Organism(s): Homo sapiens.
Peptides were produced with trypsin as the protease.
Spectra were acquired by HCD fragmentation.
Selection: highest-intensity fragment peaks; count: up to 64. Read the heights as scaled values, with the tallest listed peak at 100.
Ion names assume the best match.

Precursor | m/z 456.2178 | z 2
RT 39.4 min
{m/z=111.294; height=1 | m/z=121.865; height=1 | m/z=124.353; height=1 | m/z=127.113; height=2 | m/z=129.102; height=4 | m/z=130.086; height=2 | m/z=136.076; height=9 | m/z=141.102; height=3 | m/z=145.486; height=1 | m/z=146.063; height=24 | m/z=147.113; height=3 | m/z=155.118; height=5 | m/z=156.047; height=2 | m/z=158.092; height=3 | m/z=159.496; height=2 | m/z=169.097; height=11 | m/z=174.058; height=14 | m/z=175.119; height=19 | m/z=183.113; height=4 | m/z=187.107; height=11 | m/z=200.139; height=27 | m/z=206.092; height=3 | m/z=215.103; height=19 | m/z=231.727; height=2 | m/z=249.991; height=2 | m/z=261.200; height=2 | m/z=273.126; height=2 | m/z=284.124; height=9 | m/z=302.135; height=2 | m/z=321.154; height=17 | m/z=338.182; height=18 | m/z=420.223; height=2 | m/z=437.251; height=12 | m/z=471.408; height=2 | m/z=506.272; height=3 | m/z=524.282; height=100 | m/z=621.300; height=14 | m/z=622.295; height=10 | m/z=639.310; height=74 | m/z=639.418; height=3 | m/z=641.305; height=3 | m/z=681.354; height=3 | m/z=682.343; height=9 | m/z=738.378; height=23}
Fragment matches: 175.119 y1 +R; 338.182 y2 +Y; 437.251 y3 +V; 524.282 y4 +S; 639.310 y5 +D; 738.378 y6 +V; 174.058 b1 +(ac)-M; 273.126 b2 +V; 158.092 y1-NH3; 321.154 y2-NH3; 420.223 y3-NH3; 506.272 y4-H2O; 621.300 y5-H2O; 146.063 a1; 169.097 internal SV-H2O; 187.107 internal SV; 215.103 internal VD; 284.124 internal VDS-H2O; 302.135 internal VDS; 136.076 immonium Y
ID: (ac)-MVDSVYR
Estimated confidence: firm, 99%
Could also be: -
Precursor mass error: -0.9 ppm
Cleavages seen: 6 of 6
Source protein: Glycine N-methyltransferase (GNMT, Q14749)
Position in protein: 1-7
Precursor neutral mass: 910.421 Da